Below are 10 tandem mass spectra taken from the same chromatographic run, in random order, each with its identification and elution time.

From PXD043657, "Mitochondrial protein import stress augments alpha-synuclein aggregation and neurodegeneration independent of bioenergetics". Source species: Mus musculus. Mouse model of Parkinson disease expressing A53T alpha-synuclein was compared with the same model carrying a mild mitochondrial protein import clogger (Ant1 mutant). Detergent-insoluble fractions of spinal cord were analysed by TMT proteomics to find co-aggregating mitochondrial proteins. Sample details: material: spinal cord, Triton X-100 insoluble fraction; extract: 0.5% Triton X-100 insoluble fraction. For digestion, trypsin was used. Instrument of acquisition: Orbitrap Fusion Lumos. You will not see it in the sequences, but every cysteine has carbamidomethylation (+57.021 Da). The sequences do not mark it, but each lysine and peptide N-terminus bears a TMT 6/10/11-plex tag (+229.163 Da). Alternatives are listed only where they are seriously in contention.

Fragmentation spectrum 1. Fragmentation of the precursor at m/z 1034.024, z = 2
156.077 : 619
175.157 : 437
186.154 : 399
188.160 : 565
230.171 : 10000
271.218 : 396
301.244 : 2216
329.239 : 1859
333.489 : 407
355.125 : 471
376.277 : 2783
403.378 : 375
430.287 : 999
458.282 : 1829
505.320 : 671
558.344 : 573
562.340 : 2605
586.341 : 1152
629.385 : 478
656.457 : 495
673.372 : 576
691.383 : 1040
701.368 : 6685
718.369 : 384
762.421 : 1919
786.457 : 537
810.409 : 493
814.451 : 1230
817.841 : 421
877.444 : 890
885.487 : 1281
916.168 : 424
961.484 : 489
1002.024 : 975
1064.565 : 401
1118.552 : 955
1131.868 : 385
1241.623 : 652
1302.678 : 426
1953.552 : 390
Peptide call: VEQDLAM[Oxidation]GTDAEGEK
Confidence: 0.99
Also possible: none in contention
Explained peaks: tag ion 230.171 | a1 301.244 | b1 329.239 | y1 376.277 | a2 430.287 | b2 458.282 | y2 505.320 | a3 558.344 | y3 562.340 | b3 586.341 | y4-H2O 673.372 | y4 691.383 | b4 701.368 | y5 762.421 | a5 786.457 | b5 814.451 | y6 877.444 | b6 885.487 | prec-CH4SO++ 1002.024 | y9-CH4SO 1118.552 | b10-CH4SO 1241.623 | y11-CH4SO 1302.678
RT: 77.8 min

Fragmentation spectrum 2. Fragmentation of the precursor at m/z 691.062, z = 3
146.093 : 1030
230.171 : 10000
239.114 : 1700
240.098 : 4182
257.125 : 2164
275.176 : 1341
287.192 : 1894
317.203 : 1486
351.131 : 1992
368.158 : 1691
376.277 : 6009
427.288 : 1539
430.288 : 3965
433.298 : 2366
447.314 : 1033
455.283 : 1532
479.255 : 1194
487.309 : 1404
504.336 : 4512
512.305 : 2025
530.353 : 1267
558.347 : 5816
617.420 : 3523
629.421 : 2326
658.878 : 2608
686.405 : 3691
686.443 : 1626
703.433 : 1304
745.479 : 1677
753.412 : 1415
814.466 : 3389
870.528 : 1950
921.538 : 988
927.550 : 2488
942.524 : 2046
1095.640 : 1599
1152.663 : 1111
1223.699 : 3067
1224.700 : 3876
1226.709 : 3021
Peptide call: SLQQQQQQQQLQK
Confidence: 0.99
Also possible: none in contention
Explained peaks: tag ion 230.171 | b1 317.203 | y1 376.277 | b2 430.288 | y2-NH3 487.309 | y2 504.336 | a3 530.353 | b3 558.347 | y3 617.420 | b4 686.405 | y4 745.479 | b5 814.466 | b6 942.524
Probable second peptide in the scan: GPAGPSGPVGK, charge 2, m/z 691.41; its peaks: y2 433.298 | b3 455.283 | b4 512.305 | y4 629.421 | y5 686.443 | b7 753.412 | y7 870.528 | y8 927.550 | y10 1095.640
RT: 54.7 min

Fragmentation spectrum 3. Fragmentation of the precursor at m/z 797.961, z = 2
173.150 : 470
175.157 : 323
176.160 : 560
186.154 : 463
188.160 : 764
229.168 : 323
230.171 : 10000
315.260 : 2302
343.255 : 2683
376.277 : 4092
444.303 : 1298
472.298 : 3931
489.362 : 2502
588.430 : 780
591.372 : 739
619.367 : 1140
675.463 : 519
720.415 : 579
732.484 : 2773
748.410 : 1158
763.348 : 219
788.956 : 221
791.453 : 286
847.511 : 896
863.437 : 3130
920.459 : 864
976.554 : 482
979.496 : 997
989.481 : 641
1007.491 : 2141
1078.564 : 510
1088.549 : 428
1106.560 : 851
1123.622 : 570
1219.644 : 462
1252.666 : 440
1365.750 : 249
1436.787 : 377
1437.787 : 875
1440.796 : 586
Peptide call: LEFEDGSVLK
Confidence: 0.99
Also possible: none in contention
Explained peaks: tag ion 230.171 | a1 315.260 | b1 343.255 | y1 376.277 | a2 444.303 | b2 472.298 | y2 489.362 | y3 588.430 | a3 591.372 | b3 619.367 | y4 675.463 | a4 720.415 | y5 732.484 | b4 748.410 | prec-H2O++ 788.956 | y6 847.511 | b5 863.437 | b6 920.459 | y7 976.554 | a7 979.496 | b7-H2O 989.481 | b7 1007.491 | a8 1078.564 | b8-H2O 1088.549 | b8 1106.560 | y8 1123.622 | b9 1219.644 | y9 1252.666
RT: 98.7 min

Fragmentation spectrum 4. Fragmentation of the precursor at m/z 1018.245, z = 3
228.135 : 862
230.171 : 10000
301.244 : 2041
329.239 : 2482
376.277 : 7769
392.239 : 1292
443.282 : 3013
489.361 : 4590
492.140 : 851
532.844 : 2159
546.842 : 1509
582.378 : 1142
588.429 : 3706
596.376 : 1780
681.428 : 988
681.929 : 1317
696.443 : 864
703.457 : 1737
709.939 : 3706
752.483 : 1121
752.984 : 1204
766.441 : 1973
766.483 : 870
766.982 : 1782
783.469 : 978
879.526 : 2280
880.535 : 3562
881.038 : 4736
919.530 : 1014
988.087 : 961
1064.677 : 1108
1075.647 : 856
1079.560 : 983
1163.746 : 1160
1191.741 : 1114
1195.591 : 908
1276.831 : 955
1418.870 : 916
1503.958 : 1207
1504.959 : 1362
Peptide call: VNPSRLPVVIGGLLDVDCSEDVIK
Confidence: 0.99
Also possible: none in contention
Explained peaks: int. IGG 228.135 | tag ion 230.171 | a1 301.244 | b1 329.239 | y1 376.277 | b5++ 392.239 | b2 443.282 | y2 489.361 | int. DCSE 492.140 | b8++ 546.842 | y3 588.429 | b9++ 596.376 | b11++ 681.428 | b11++ 13C 681.929 | y4 703.457 | b12++ 709.939 | b5-NH3 766.441 | b13++ 766.483 | b5 783.469 | b6-NH3 879.526 | b15++ 880.535 | b15++ 13C 881.038 | y6 919.530 | b8-NH3 1075.647 | y7 1079.560 | a9 1163.746 | b9 1191.741 | b12 1418.870
RT: 125.8 min

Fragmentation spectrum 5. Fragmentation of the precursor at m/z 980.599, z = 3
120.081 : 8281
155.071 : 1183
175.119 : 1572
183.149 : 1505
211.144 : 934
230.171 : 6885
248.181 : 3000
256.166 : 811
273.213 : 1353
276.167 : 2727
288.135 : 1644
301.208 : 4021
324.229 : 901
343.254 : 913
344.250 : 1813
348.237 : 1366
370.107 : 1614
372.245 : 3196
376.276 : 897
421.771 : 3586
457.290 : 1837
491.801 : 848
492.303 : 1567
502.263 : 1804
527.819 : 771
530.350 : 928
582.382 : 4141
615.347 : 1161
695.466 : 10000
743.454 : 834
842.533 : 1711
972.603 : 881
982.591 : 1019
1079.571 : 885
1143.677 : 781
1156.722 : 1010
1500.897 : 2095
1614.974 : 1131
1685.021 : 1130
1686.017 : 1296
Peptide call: AAPILFASAALALGSSLALKLPETR
Confidence: 0.99
Also possible: none in contention
Explained peaks: F immonium 120.081 | y1 175.119 | int. PI-CO 183.149 | int. PI 211.144 | tag ion 230.171 | int. AAL 256.166 | a1 273.213 | y2 276.167 | b1 301.208 | int. PIL 324.229 | a2 344.250 | b2 372.245 | y4 502.263 | b4 582.382 | y5 615.347 | b5 695.466 | b6 842.533 | y6 972.603 | b8-H2O 982.591 | y8 1156.722 | y12 1500.897 | y14 1685.021 | y14 13C 1686.017
RT: 129.8 min

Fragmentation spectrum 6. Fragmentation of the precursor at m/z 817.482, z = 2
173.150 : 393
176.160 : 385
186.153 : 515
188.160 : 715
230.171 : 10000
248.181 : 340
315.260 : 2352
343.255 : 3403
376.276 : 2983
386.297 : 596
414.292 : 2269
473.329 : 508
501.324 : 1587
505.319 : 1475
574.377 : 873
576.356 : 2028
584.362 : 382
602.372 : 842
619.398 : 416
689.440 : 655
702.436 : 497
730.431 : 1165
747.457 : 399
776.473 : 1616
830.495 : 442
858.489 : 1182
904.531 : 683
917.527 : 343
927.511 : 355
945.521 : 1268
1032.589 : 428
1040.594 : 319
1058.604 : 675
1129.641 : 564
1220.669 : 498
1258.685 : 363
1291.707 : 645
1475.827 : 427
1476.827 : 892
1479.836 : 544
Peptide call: LASTQQSLAEK
Confidence: 0.99
Also possible: none in contention
Explained peaks: tag ion 230.171 | a1 315.260 | b1 343.255 | y1 376.276 | a2 386.297 | b2 414.292 | a3 473.329 | b3 501.324 | y2 505.319 | a4 574.377 | y3 576.356 | b4-H2O 584.362 | b4 602.372 | y4 689.440 | a5 702.436 | b5 730.431 | y5 776.473 | a6 830.495 | b6 858.489 | y6 904.531 | a7 917.527 | b7-H2O 927.511 | b7 945.521 | y7 1032.589 | b8-H2O 1040.594 | b8 1058.604 | b9 1129.641 | y9 1220.669 | b10 1258.685 | y10 1291.707
RT: 72.0 min

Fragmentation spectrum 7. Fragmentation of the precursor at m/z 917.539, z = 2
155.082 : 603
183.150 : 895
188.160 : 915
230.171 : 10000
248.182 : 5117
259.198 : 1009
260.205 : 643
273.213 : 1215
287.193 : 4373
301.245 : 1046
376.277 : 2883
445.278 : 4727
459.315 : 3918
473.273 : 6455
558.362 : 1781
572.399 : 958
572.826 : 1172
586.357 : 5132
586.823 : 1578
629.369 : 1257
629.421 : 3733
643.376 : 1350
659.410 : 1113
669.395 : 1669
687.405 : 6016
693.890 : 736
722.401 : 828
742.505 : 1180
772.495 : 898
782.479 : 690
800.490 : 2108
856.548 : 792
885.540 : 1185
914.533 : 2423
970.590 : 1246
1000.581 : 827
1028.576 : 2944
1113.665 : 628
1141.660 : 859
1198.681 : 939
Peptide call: GWLTINNIGIM[Oxidation]K
Confidence: 0.99
Also possible: none in contention
Explained peaks: tag ion 230.171 | a1 259.198 | b1 287.193 | y1 376.277 | a2 445.278 | y2-CH4SO 459.315 | b2 473.273 | a3 558.362 | y3-CH4SO 572.399 | b3 586.357 | y4-CH4SO 629.421 | a4 659.410 | b4-H2O 669.395 | b4 687.405 | y5-CH4SO 742.505 | a5 772.495 | b5-H2O 782.479 | b5 800.490 | y6-CH4SO 856.548 | prec-CH4SO++ 885.540 | b6 914.533 | y7-CH4SO 970.590 | a7 1000.581 | b7 1028.576 | a8 1113.665 | b8 1141.660 | b9 1198.681
RT: 105.9 min

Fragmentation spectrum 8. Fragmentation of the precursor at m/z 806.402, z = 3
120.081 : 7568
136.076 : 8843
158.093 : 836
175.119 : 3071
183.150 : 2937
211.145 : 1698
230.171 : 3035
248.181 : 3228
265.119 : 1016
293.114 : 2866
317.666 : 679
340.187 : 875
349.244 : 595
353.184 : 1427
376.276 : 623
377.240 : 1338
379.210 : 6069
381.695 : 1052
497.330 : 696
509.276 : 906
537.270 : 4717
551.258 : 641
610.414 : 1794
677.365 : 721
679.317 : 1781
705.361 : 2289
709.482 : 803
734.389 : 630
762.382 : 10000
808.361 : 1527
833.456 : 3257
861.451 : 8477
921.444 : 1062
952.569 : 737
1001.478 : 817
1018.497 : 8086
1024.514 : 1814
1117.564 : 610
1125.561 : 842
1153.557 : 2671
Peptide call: FCPAGVYEFVPLEQGDGFR
Confidence: 0.99
Also possible: none in contention
Explained peaks: F immonium 120.081 | Y immonium 136.076 | y1-NH3 158.093 | y1 175.119 | int. PL-CO 183.150 | int. PL 211.145 | tag ion 230.171 | int. YE-CO 265.119 | int. YE 293.114 | int. PLE 340.187 | a1 349.244 | b1 377.240 | y3 379.210 | a2 509.276 | b2 537.270 | y5 551.258 | a4 677.365 | y6 679.317 | b4 705.361 | a5 734.389 | b5 762.382 | y7 808.361 | a6 833.456 | b6 861.451 | y8 921.444 | y9-NH3 1001.478 | y9 1018.497 | b7 1024.514 | y10 1117.564 | a8 1125.561 | b8 1153.557
Probable second peptide in the scan: GPLLVQDVVFTDEMAHFDR, charge 3, m/z 806.75; its peaks: b3 497.330 | b4 610.414 | b5 709.482 | b7 952.569
RT: 121.6 min

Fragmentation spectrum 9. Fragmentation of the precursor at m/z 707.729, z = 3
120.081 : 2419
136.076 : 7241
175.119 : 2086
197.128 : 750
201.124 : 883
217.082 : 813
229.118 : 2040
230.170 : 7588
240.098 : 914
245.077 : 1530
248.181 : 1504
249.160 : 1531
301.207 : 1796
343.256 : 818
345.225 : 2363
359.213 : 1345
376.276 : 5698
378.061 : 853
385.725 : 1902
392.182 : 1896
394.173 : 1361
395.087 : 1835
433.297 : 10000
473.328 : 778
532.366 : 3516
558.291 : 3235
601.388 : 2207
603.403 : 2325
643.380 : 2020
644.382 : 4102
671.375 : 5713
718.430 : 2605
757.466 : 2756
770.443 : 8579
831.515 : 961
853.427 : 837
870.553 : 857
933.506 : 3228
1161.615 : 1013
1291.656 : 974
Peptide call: APCIVYIDEIDAVGK
Confidence: 0.99
Also possible: none in contention
Explained peaks: Y immonium 136.076 | int. ID-CO 201.124 | int. DE-CO 217.082 | int. ID 229.118 | tag ion 230.170 | int. DE 245.077 | b1 301.207 | y1 376.276 | int. YID 392.182 | y2 433.297 | y3 532.366 | b3 558.291 | y4 603.403 | a4 643.380 | b4 671.375 | y5 718.430 | b5 770.443 | y6 831.515 | b6 933.506 | b8 1161.615
RT: 114.2 min

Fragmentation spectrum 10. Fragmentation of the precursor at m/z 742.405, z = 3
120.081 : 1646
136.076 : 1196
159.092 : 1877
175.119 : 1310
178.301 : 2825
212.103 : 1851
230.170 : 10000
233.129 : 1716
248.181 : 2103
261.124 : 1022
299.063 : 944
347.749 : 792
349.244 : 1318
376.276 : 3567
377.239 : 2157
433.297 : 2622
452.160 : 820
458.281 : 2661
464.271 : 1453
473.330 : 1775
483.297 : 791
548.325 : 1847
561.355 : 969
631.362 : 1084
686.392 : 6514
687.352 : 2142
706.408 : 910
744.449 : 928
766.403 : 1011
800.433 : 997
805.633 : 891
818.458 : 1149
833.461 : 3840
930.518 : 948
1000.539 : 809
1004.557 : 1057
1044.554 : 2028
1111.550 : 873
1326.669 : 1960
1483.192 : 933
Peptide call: LDLDFPNLPYLM[Oxidation]DGK
Confidence: 0.99
Also possible: none in contention
Explained peaks: F immonium 120.081 | Y immonium 136.076 | tag ion 230.170 | y1 376.276 | y2 433.297 | b2 458.281 | y3 548.325 | y4-CH4SO 631.362 | b4 686.392 | y5-CH4SO 744.449 | b5 833.461 | b6 930.518 | y7-CH4SO 1004.557 | b7 1044.554
RT: 127.9 min